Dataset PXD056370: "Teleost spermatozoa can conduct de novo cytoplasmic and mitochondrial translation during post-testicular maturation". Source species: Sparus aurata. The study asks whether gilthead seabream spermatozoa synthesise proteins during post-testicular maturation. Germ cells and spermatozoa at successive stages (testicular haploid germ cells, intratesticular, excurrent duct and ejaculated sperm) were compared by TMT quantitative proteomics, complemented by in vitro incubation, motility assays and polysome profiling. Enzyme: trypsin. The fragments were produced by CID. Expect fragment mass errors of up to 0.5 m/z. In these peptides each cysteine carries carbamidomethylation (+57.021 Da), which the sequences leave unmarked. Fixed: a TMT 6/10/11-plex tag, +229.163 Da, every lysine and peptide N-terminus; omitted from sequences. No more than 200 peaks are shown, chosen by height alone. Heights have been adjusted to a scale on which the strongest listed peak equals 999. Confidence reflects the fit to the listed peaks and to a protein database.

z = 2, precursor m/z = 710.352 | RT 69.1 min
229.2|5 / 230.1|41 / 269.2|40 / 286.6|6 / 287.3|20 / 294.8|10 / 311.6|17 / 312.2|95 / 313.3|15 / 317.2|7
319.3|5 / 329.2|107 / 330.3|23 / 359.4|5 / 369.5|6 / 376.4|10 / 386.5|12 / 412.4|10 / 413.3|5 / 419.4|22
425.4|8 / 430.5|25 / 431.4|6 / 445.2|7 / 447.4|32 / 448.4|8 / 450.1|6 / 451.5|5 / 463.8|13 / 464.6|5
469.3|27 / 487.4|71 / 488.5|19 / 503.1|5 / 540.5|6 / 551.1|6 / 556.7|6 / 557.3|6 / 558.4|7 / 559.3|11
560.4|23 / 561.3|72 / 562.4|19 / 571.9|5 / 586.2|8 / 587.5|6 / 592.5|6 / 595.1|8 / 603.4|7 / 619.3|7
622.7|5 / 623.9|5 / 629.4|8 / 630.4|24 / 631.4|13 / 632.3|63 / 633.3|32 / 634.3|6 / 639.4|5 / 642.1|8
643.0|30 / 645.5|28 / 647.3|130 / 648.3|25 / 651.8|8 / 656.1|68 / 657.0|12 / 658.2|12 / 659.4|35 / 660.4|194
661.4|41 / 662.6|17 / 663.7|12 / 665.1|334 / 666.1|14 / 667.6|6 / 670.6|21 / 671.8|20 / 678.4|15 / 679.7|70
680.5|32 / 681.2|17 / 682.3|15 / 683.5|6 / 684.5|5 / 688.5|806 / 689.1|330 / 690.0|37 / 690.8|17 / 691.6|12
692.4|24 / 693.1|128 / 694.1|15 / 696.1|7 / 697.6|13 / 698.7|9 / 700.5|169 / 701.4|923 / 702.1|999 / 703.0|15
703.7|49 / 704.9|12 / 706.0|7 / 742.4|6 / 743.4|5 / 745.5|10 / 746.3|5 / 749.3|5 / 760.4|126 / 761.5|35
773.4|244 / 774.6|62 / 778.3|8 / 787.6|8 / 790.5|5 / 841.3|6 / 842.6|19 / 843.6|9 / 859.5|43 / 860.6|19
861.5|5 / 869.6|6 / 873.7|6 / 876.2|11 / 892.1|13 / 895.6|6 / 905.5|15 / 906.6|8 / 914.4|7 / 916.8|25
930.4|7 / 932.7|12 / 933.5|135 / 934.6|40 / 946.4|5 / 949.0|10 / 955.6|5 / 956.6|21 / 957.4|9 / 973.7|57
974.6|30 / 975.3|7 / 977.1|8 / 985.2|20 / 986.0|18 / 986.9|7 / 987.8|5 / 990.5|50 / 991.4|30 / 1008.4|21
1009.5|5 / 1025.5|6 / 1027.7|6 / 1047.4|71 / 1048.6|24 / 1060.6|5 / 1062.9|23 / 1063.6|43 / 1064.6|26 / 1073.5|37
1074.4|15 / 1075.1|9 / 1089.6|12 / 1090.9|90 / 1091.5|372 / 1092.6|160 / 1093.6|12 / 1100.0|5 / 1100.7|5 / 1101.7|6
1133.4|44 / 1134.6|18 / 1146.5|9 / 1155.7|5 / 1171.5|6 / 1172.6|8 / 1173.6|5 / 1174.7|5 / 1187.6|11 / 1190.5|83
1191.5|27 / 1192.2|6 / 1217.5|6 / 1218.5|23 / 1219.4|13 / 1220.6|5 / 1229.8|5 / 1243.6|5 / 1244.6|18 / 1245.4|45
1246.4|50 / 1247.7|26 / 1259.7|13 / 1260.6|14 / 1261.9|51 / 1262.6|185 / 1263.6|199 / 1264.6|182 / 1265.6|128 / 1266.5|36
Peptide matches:
- GCNVLCGTPGR [confident, 99%]
Calculated mass: 1418.6961 Da
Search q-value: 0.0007
Order not fixed by the main ion series: G1-C2, P9-R11
Marked peaks: 312.2 = y(3)-NH3; 329.2 = y(3); 419.4 = a(2); 447.4 = b(2); 448.4 = b(2) isotope; 469.3 = y(5)-H2O; 561.3 = b(3); 562.4 = b(3) isotope; 632.3 = a(4); 647.3 = y(6); 648.3 = y(6) isotope; 660.4 = b(4); 661.4 = b(4) isotope; 701.4 = precursor-H2O++; 760.4 = y(7); 761.5 = y(7) isotope; 773.4 = b(5); 774.6 = b(5) isotope; 859.5 = y(8); 860.6 = y(8) isotope; 933.5 = b(6); 934.6 = b(6) isotope; 990.5 = b(7); 991.4 = b(7) isotope; 1063.6 = a(8); 1073.5 = b(8)-H2O; 1074.4 = b(8)-H2O isotope; 1091.5 = b(8); 1092.6 = b(8) isotope